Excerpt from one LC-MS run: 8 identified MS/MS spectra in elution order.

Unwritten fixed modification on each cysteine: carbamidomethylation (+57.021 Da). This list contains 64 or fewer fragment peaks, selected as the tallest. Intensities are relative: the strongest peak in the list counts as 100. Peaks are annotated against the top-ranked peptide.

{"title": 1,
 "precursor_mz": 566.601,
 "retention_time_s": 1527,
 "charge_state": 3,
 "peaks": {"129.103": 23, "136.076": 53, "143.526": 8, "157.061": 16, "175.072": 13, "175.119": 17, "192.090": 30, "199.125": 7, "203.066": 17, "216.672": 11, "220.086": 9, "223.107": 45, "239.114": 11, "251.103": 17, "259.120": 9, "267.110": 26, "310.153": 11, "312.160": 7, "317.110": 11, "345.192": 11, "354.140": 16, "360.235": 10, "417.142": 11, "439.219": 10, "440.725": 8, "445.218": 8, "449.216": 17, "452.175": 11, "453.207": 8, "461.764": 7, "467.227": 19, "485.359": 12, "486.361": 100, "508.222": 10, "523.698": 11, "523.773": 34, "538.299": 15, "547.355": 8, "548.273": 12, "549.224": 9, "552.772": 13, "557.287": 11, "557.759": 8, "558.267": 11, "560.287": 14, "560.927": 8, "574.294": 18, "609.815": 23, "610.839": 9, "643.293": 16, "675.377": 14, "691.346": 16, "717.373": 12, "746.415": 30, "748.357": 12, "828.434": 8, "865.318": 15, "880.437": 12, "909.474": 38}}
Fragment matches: 136.08 (Imm-Y) | 175.07 (a2) | 175.12 (y1) | 203.07 (b2) | 310.15 (int(ATH)) | 317.11 (b3) | 360.24 (y3) | 523.77 (y9(2+)) | 560.93 (precursor-NH3(3+)) | 574.29 (y10(2+)) | 609.82 (y11(2+)) | 675.38 (y6) | 691.35 (y12(2+)) | 746.42 (y7) | 909.47 (y8)
Best candidate: SDNYATHYAESVKGR (confidence 99%)

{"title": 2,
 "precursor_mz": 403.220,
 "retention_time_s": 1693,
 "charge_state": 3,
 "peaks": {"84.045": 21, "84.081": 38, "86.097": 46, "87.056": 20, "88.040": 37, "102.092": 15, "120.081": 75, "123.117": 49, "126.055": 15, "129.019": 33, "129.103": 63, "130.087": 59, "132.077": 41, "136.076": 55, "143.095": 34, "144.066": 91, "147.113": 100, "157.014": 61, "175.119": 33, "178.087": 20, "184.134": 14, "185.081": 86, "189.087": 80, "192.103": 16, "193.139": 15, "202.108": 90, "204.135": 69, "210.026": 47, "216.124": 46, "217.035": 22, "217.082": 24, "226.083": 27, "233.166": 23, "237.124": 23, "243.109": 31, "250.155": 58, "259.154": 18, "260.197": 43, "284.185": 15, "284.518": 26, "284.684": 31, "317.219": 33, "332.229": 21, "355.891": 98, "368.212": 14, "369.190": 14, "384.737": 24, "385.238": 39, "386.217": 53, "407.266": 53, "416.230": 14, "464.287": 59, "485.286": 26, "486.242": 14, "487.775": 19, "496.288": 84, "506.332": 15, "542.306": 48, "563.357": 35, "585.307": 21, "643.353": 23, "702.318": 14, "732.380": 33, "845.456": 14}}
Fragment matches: 84.05 (Imm-Q-NH3) | 84.08 (Imm-K-NH3) | 86.10 (Imm-L/I) | 87.06 (Imm-N) | 88.04 (a1) | 120.08 (Imm-F) | 129.10 (y1-H2O) | 130.09 (y1-NH3) | 147.11 (y1) | 189.09 (a2) | 204.14 (y3(2+)) | 217.08 (b2) | 260.20 (y2) | 407.27 (y3) | 486.24 (int(SRNQ)) | 487.78 (y8-NH3(2+)) | 496.29 (y8(2+)) | 506.33 (y4) | 702.32 (b6)
Best candidate: DTSRNQVFLK (confidence 99%)

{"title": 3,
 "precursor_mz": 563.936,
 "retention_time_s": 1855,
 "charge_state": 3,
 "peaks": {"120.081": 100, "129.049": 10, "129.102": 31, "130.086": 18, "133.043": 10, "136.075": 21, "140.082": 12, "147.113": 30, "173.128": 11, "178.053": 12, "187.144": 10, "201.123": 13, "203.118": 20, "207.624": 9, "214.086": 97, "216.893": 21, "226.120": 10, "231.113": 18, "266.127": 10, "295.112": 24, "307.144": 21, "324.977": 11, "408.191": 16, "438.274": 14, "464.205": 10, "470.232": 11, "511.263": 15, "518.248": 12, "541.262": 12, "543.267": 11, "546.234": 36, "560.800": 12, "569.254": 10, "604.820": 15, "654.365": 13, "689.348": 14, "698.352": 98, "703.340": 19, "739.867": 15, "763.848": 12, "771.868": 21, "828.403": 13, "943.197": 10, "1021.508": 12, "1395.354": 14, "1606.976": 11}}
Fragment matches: 120.08 (Imm-F) | 129.10 (y1-H2O) | 130.09 (y1-NH3) | 133.04 (Imm-C(cam)) | 147.11 (y1) | 173.13 (int(VT-CO)) | 201.12 (int(VT)) | 231.11 (b2-CH4SO) | 295.11 (b2) | 307.14 (y2) | 408.19 (y3) | 511.26 (y9(2+)) | 560.80 (y10(2+)) | 689.35 (y13-H2O(2+)) | 698.35 (y13(2+)) | 739.87 (y14-CH4SO(2+)) | 771.87 (y14(2+)) | 1021.51 (y9)
Best candidate: FM[+15.9949]STSVGDRVSVTCK (confidence 99%)

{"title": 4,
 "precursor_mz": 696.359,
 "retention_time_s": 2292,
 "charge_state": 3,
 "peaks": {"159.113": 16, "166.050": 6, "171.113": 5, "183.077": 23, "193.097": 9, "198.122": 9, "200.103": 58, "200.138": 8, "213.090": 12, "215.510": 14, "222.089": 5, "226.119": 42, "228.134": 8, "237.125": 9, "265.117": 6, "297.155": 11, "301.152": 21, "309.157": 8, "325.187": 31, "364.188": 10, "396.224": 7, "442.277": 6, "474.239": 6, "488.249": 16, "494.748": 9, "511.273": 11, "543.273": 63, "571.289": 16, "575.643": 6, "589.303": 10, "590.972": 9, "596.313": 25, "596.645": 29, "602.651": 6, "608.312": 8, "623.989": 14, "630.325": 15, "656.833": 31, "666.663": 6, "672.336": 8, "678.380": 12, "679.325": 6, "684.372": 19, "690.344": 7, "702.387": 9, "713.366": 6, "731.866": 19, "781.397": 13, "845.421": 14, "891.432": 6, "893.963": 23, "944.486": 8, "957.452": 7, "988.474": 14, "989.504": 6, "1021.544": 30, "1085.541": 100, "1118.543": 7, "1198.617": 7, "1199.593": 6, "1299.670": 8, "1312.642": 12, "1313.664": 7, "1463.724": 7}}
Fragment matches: 183.08 (b2-NH3) | 198.12 (int(PQ-CO)) | 200.10 (b2) | 200.14 (int(QV-CO)) | 226.12 (int(PQ)) | 228.13 (int(QV)) | 237.13 (int(YT-CO)) | 265.12 (int(YT)) | 301.15 (b3) | 325.19 (int(PQV)) | 364.19 (int(VYT)) | 488.25 (int(PQVY)) | 494.75 (y8(2+)) | 511.27 (y9-CH4SO(2+)) | 543.27 (y9(2+)) | 596.31 (y15(3+)) | 596.65 (y15(3+) 13C) | 608.31 (b6-NH3) | 690.34 (precursor-H2O(3+)) | 731.87 (y12(2+)) | 781.40 (y13(2+)) | 845.42 (y14(2+)) | 891.43 (y7) | 893.96 (y15(2+)) | 944.49 (y16(2+)) | 988.47 (y8) | 1021.54 (y9-CH4SO) | 1085.54 (y9) | 1198.62 (y10) | 1299.67 (y11)
Best candidate: AQTPQVYTIPPPREQM[+15.9949]SK (confidence 99%)

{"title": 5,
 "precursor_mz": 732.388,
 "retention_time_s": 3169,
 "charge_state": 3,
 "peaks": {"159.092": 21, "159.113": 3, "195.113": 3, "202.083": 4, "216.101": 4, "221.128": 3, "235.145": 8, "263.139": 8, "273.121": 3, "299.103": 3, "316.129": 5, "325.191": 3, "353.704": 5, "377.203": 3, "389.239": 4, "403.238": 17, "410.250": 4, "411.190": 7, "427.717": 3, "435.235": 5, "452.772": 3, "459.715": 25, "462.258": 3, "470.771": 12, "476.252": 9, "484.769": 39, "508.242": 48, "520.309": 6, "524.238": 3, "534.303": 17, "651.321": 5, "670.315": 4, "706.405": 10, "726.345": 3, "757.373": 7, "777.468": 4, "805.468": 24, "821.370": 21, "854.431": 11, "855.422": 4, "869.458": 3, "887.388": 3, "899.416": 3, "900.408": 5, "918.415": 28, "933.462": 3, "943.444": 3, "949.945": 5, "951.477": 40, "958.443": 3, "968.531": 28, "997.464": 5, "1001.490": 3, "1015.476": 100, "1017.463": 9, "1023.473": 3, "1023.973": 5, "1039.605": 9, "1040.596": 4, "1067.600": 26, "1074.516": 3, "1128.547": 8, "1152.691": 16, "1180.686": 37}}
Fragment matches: 195.11 (int(PP)) | 235.15 (int(VY-CO)) | 263.14 (int(VY)) | 353.70 (b7(2+)) | 403.24 (b8(2+)) | 410.25 (b4) | 411.19 (y7(2+)) | 427.72 (y8-CH4SO(2+)) | 459.72 (y8(2+)) | 476.25 (b9-NH3(2+)) | 484.77 (b9(2+)) | 508.24 (y9(2+)) | 524.24 (y4) | 534.30 (b10(2+)) | 706.41 (b7) | 757.37 (y7-CH4SO) | 777.47 (a8) | 805.47 (b8) | 821.37 (y7) | 854.43 (y8-CH4SO) | 900.41 (y8-H2O) | 918.42 (y8) | 951.48 (y9-CH4SO) | 968.53 (b9) | 997.46 (y9-H2O) | 1015.48 (y9) | 1039.61 (a10) | 1067.60 (b10) | 1152.69 (a11) | 1180.69 (b11)
Best candidate: GPVRAPQVYVLPPPAEEM[+15.9949]TK (confidence 90%)

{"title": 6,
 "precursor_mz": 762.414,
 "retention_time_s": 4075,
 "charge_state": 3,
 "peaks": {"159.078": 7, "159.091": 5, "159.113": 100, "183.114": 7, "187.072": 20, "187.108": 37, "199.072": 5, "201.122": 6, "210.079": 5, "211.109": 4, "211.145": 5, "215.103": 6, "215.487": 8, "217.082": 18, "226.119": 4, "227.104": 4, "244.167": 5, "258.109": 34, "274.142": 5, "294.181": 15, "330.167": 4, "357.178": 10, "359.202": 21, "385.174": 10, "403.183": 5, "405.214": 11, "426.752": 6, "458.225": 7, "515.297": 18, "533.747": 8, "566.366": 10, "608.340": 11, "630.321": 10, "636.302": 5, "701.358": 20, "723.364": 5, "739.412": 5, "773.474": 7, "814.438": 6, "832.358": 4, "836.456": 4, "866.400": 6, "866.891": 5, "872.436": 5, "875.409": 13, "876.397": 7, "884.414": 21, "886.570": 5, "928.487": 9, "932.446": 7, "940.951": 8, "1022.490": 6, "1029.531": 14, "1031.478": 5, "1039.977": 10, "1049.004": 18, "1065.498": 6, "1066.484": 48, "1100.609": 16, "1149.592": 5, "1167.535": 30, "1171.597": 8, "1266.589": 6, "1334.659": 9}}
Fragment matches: 359.20 (y3) | 426.75 (b8(2+)) | 515.30 (y5) | 630.32 (y6) | 701.36 (y7) | 739.41 (b7) | 814.44 (y8) | 928.49 (y9) | 1029.53 (y10) | 1171.60 (y12) | 1334.66 (y13)
Best candidate: QGKSPQLLVYAATNLADGVPSR (confidence 99%)

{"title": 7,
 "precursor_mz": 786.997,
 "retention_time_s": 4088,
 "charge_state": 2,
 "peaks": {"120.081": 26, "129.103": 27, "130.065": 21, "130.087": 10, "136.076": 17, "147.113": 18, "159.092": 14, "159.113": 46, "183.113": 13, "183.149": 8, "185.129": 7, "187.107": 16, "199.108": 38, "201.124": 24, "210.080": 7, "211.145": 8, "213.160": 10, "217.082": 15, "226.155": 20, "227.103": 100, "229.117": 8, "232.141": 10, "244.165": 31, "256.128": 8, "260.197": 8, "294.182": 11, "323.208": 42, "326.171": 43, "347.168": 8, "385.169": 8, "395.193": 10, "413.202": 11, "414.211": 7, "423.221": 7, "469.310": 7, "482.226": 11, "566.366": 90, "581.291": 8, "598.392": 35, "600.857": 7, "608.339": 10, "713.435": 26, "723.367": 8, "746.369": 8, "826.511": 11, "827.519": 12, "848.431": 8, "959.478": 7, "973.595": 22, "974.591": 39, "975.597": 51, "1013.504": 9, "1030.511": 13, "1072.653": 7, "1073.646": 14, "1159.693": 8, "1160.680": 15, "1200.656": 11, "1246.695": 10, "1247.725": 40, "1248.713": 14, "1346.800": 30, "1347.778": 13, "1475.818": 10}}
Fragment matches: 129.10 (y1-H2O) | 130.09 (y1-NH3) | 147.11 (y1) | 213.16 (b2) | 260.20 (y2) | 598.39 (y5) | 600.86 (b11(2+)) | 975.60 (b9) | 1072.65 (b10)
Best candidate: VIAPLRLPDPQILK (confidence 90%)

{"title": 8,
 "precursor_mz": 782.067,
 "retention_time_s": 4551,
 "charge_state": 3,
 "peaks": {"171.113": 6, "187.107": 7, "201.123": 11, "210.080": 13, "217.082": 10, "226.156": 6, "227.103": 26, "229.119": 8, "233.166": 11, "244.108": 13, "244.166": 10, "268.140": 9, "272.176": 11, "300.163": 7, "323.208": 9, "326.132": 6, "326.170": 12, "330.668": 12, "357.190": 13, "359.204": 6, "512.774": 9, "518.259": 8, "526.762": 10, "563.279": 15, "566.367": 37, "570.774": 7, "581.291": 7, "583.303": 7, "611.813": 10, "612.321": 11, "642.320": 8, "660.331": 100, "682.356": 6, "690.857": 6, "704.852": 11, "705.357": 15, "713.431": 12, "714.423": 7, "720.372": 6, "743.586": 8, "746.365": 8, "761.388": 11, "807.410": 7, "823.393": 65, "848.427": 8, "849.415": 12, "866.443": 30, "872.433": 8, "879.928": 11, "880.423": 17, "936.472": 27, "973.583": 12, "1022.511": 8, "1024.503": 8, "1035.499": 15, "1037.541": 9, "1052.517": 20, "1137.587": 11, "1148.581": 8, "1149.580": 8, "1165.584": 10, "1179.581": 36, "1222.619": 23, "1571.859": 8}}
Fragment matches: 171.11 (int(GL)) | 244.11 (int(GW)) | 268.14 (b2-NH3) | 330.67 (y7(2+)) | 357.19 (int(WIG)) | 518.26 (b9-NH3(2+)) | 526.76 (b9(2+)) | 563.28 (y6) | 581.29 (y11-H2O(2+)) | 583.30 (b10(2+)) | 611.81 (b11(2+)) | 612.32 (b11(2+) 13C) | 642.32 (y7-H2O) | 660.33 (y7) | 704.85 (b12(2+)) | 705.36 (b12(2+) 13C) | 720.37 (b7-NH3) | 761.39 (b13(2+)) | 823.39 (y8) | 848.43 (b8-H2O) | 849.42 (b8-NH3) | 866.44 (b8) | 880.42 (y16-H2O(2+)) | 936.47 (y9) | 1035.50 (b9-NH3) | 1052.52 (b9) | 1148.58 (b10-NH3) | 1149.58 (b10-NH3 13C) | 1165.58 (b10) | 1179.58 (y11) | 1222.62 (b11)
Best candidate: QRPGQGLEWIGWIYPGSGNTK (confidence 90%)

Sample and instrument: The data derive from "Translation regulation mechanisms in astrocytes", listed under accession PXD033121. Sample origin: Mus musculus. Proteins were subjected to digestion with trypsin. How were the spectra acquired? On Q Exactive HF, using HCD.